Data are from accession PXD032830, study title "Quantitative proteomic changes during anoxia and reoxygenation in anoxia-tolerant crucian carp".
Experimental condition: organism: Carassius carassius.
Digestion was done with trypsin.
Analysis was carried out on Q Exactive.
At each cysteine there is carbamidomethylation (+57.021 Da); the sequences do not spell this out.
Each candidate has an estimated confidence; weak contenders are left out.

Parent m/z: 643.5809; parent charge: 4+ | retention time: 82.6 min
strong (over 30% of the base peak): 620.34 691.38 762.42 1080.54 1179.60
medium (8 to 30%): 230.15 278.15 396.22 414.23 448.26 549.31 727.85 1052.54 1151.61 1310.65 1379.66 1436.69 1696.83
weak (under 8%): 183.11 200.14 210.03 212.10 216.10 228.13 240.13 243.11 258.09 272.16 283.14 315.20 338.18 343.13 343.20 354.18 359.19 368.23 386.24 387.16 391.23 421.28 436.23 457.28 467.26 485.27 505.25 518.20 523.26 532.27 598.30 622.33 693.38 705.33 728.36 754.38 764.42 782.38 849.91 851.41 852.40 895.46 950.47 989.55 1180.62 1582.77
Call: TKEQASHLGGAVMSGAGNIAAATGLMK
Certainty: 99%
Other contenders: none
Molecular formula: C107H183N33O36S2
Monoisotopic mass: 2570.2945 Da
Explained intensity: 77%
Bond coverage: 17 of 26
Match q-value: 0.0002
Observed mass: 2570.294 Da
Residues whose order the peaks leave open: T1-K2, Q4-H7, S14-G15, A16-G17, N18-I19, M26-K27
Annotated peaks: 762.42 y8; 1080.54 b11; 1179.60 b12; 691.38 y7; 620.34 y6; 1151.61 a12; 549.31 y5; 1310.65 b13; 278.15 y2; 1436.69 b15-H2O; 1052.54 a11; 727.85 b15^2; 448.26 y4; 1379.66 b14-H2O; 230.15 b2; 782.38 b7; 272.16 internal TGL; 343.20 internal ATGL; 1582.77 b17; 895.46 b8; 505.25 b10^2; 200.14 internal NI-CO; 359.19 b3; 228.13 internal NI; 338.18 internal SHL; 754.38 a7; 622.33 y14-H2O^2; 989.55 y10; 216.10 internal SGA; 391.23 y3; 243.11 internal AGN